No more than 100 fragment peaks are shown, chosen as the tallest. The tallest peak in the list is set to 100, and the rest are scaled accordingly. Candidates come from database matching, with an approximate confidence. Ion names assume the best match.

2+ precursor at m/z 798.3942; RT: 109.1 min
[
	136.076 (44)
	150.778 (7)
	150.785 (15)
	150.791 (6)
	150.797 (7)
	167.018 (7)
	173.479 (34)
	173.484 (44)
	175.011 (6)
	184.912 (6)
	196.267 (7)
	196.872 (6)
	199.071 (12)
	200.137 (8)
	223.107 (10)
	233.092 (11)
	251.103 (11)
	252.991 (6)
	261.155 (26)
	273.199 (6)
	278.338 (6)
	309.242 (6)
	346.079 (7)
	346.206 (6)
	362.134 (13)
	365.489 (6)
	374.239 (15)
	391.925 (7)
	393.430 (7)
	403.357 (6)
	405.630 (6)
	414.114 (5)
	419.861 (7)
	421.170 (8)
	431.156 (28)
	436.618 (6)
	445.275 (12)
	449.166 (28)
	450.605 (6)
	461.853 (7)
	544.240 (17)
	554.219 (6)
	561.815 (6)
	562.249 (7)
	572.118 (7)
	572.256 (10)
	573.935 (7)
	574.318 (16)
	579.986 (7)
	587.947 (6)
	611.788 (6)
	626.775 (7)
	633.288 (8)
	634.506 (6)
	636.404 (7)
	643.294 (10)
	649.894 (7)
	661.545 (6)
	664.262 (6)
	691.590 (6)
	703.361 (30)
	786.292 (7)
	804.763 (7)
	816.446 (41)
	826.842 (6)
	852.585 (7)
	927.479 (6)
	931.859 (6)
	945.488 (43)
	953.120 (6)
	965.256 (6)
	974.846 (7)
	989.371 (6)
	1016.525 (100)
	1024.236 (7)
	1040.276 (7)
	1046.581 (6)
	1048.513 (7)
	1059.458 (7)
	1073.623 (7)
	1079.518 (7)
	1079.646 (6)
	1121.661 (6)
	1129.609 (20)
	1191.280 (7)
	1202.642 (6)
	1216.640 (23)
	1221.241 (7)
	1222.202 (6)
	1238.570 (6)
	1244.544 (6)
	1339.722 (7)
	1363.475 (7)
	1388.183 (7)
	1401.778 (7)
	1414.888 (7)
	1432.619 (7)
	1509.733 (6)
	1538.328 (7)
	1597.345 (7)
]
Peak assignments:
261.16 y3
374.24 y4
445.28 y5
574.32 y6
703.36 y7
816.45 y8
945.49 y9
1016.53 y10
1129.61 y11
1216.64 y12
927.48 y9-18
199.07 b2-18
362.13 b3-18
449.17 b4-18
562.25 b5-18
633.29 b6-18
223.11 int SY-28
233.09 int SY-18
251.10 int SY
136.08 imm Y
Leading candidate: ESYSLAELEEALGGK (0.99)
Elemental formula: C69H110N16O27; Theoretical neutral mass: 1594.7726 Da; Precursor mass error: +0.8 ppm; Matched intensity: 43%; Protein: Galactokinase (CHLRE_17g732300v5, A0A2K3CR25); Location: 333-347; Species: Chlamydomonas reinhardtii; Order not fixed by the main ion series: E1-Y3, G13-K15

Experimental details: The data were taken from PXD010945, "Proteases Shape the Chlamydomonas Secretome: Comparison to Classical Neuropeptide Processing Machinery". Species of origin: Chlamydomonas reinhardtii. Recorded for this sample: material: soluble secretome of mating gametes; extract: SDS-PAGE gel slice, tryptic digest. Enzyme: trypsin. The instrument in this experiment was Orbitrap Fusion; ions were fragmented by HCD.